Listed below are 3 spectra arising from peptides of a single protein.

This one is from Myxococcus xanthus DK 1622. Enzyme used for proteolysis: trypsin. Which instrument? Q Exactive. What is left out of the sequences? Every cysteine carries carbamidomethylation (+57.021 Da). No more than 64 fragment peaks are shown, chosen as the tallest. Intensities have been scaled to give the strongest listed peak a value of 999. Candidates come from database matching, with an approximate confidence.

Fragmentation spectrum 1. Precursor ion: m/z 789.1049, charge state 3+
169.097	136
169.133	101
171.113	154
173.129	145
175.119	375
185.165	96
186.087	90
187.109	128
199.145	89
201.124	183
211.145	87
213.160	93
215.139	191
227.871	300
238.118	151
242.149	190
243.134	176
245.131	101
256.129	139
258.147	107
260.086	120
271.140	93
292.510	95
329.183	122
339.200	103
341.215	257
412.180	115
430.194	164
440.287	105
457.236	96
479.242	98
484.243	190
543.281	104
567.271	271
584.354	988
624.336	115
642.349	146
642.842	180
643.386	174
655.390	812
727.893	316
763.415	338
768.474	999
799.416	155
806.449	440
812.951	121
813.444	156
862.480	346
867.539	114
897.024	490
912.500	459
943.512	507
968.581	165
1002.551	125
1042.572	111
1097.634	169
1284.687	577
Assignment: LGSGDLVVVAAVGANVHYGAQLVR, probability 99%
Fragment matches: b(2) = 171.11, y(1) = 175.12, internal-VAA = 242.15, b(3) = 258.15, internal-SGD = 260.09, internal-QLV = 341.22, b(5)-18 = 412.18, b(5) = 430.19, b(6) = 543.28, b(7)-18 = 624.34, b(7) = 642.35, y(12)^2+ = 642.84, y(6) = 643.39, y(14)^2+ = 727.89, y(15)^2+ = 763.42, y(7) = 806.45, y(16)^2+ = 812.95, y(17)^2+ = 862.48, y(8) = 943.51, y(9) = 1042.57, y(12) = 1284.69

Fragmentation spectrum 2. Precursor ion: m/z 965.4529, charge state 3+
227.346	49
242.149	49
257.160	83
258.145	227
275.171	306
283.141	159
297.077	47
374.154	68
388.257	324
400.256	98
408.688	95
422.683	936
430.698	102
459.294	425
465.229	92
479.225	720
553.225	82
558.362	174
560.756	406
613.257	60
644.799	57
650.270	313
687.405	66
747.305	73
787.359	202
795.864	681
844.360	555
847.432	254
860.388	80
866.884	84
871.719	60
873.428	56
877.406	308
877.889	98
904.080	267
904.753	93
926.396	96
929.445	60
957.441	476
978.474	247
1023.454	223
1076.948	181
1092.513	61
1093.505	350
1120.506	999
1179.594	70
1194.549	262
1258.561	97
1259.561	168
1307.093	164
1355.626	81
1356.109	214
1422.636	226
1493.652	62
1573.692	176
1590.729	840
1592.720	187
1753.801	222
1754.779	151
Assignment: AIPPPENDGHIYPANNTDMCEVALQK, probability 99%
Fragment matches: internal-LQ = 242.15, y(2)-18 = 257.16, y(2)-17 = 258.15, y(2) = 275.17, internal-PAN = 283.14, y(3) = 388.26, y(4) = 459.29, internal-PPEND = 553.23, y(5) = 558.36, internal-PANNTD = 613.26, y(6) = 687.41, y(14)-17^2+ = 787.36, y(14)^2+ = 795.86, y(7) = 847.43, y(15)^2+ = 877.41, y(24)^3+ = 904.08, y(8) = 978.47, y(9) = 1093.51, y(10) = 1194.55, y(22)^2+ = 1258.56, y(23)^2+ = 1307.09, y(24)^2+ = 1355.63, y(12) = 1422.64, y(14)-17 = 1573.69, y(14) = 1590.73, y(15) = 1753.80

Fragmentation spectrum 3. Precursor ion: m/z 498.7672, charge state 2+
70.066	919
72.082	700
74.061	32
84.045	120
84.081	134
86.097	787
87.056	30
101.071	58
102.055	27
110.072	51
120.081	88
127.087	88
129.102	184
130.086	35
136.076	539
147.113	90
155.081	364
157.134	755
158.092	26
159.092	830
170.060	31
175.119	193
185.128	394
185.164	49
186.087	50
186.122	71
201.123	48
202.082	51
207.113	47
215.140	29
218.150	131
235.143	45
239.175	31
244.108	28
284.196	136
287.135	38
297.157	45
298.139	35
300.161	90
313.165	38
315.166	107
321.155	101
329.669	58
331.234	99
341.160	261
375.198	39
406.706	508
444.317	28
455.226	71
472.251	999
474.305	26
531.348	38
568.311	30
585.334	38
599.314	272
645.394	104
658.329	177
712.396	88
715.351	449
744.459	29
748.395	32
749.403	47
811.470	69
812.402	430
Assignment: AIPGWPAER, probability 99%
Fragment matches: P immonium = 70.07, E-18 immonium = 84.05, L/I immonium = 86.10, E immonium = 102.06, internal-PG-28 = 127.09, internal-PG = 155.08, a(2) = 157.13, y(1)-17 = 158.09, W immonium = 159.09, y(1) = 175.12, b(2) = 185.13, internal-GW = 244.11, y(2)-17 = 287.14, internal-PAE = 298.14, y(5)-17^2+ = 321.16, y(5)^2+ = 329.67, internal-PGW = 341.16, y(3) = 375.20, y(7)^2+ = 406.71, y(4)-17 = 455.23, y(4) = 472.25, y(5) = 658.33, y(6) = 715.35, y(7) = 812.40
Probably co-isolated: GKITGQYVNSILAK, charge 3, m/z 497.96; its peaks: y(1) = 147.11, b(2) = 186.12, y(2) = 218.15, y(3) = 331.23, y(4) = 444.32, y(5) = 531.35, b(6) = 585.33, y(6) = 645.39, y(7) = 744.46, b(7) = 748.40

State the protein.
Beta-ketoacyl-acyl carrier protein synthase (MXAN_7353, Q1CVW2).

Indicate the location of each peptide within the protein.
AIPGWPAER (27-35), AIPPPENDGHIYPANNTDMCEVALQK (58-83), LGSGDLVVVAAVGANVHYGAQLVR (346-369).

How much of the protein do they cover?
Together they cover 59 out of 370 residues (16%).